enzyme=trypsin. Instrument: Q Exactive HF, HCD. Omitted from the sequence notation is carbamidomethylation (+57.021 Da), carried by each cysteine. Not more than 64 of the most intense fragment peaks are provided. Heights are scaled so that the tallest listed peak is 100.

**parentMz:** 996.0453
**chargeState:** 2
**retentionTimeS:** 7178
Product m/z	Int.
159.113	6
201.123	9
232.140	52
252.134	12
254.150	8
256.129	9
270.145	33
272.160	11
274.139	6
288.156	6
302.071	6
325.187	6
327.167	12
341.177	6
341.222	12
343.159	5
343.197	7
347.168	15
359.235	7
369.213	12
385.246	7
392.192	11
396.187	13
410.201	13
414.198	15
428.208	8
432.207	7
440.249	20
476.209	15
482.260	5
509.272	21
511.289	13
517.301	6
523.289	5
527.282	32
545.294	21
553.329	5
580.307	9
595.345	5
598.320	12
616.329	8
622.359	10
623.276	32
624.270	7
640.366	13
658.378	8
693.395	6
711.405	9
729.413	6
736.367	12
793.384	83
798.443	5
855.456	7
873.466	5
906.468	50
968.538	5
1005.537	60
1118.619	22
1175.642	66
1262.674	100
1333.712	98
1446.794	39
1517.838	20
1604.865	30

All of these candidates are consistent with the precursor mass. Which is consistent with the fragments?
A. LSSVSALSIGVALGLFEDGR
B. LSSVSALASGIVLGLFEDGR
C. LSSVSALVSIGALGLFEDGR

Select B (LSSVSALASGIVLGLFEDGR). Matched b and y fragment ions: 15 for A, 21 for B and 15 for C.

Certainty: confident
Explained peaks:
m/z 201.12: b2+
m/z 232.14: y2+
m/z 254.15: int(SAL-H2O)
m/z 256.13: int(SSV-H2O)
m/z 270.15: b3-H2O+
m/z 272.16: int(SAL)
m/z 274.14: int(SSV)
m/z 288.16: b3+
m/z 343.20: int(SALA)
m/z 347.17: y3+
m/z 369.21: b4-H2O+
m/z 476.21: y4+
m/z 517.30: a6+
m/z 527.28: b6-H2O+
m/z 545.29: b6+
m/z 623.28: y5+
m/z 640.37: b7-H2O+
m/z 658.38: b7+
m/z 711.41: b8-H2O+
m/z 729.41: b8+
m/z 736.37: y6+
m/z 793.38: y7+
m/z 798.44: b9-H2O+
m/z 855.46: b10-H2O+
m/z 873.47: b10+
m/z 906.47: y8+
m/z 968.54: b11-H2O+
m/z 1005.54: y9+
m/z 1118.62: y10+
m/z 1175.64: y11+
m/z 1262.67: y12+
m/z 1333.71: y13+
m/z 1446.79: y14+
m/z 1517.84: y15+
m/z 1604.87: y16+